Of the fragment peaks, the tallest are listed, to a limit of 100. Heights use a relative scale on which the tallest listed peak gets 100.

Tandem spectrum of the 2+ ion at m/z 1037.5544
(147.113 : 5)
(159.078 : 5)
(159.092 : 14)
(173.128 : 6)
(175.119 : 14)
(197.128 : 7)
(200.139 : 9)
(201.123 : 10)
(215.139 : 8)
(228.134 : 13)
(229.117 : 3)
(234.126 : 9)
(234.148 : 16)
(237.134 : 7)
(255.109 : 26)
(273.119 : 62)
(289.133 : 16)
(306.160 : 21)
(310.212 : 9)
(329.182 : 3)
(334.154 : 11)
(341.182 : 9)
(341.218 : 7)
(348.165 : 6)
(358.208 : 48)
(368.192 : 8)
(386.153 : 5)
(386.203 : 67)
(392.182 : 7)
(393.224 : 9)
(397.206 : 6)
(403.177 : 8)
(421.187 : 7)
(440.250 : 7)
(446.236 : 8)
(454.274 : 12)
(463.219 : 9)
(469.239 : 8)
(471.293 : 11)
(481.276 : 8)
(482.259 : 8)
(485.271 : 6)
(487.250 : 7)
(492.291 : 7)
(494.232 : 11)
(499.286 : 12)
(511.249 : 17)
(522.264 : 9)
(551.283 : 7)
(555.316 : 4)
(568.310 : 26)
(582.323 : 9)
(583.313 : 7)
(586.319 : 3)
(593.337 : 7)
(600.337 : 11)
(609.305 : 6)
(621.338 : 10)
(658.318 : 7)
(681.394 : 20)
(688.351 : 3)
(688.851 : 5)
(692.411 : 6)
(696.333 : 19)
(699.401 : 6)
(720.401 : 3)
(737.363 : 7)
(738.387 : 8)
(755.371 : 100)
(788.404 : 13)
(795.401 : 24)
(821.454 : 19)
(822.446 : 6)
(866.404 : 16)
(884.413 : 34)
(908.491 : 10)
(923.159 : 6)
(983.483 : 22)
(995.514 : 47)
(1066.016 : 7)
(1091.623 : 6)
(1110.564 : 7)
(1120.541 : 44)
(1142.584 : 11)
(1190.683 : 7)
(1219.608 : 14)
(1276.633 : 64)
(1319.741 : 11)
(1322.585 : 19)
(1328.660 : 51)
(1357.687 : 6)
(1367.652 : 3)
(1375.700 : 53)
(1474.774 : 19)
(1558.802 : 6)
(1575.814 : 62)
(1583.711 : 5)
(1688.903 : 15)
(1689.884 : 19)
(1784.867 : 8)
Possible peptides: unassigned

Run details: Digest: trypsin. Instrument for these spectra: Q Exactive.